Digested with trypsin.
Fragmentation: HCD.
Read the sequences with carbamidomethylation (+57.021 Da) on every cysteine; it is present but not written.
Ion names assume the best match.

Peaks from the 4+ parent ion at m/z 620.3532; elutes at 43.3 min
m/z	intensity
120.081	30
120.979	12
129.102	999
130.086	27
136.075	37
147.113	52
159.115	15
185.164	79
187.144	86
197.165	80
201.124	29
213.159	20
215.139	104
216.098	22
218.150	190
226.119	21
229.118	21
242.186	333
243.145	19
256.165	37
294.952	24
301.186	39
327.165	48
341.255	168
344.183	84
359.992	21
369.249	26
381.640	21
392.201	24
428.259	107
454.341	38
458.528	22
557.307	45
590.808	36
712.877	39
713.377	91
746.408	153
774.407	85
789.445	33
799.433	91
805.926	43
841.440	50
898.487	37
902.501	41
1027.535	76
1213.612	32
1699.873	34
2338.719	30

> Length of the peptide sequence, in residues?
Residue count: 22.

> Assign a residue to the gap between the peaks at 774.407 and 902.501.
The match is lysine (K): gap 128.094, residue mass 128.095.

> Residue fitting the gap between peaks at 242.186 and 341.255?
With a residue mass of 99.068, valine (V) matches the gap of 99.069.

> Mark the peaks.
- y1, 147.113
- y2, 218.150
- y7, 774.407
- y8, 902.501
- y10^2, 590.808
- y12^2, 712.877
- y14^2, 805.926
- y15^2, 841.440
- y19^3, 713.377
- y20^3, 746.408
- b2, 242.186
- b3, 341.255
- b4, 454.341
- y1-18, 129.102
- y1-17, 130.086
- y2-17, 201.124
- int MLF, 392.201
- int KGNK, 428.259
- Imm-F, 120.081

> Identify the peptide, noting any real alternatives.
LKVLTNKASVMLFMKGNKQEAK
Est. probability: 99%

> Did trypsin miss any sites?
4, namely after K2, K7, K15 and K18.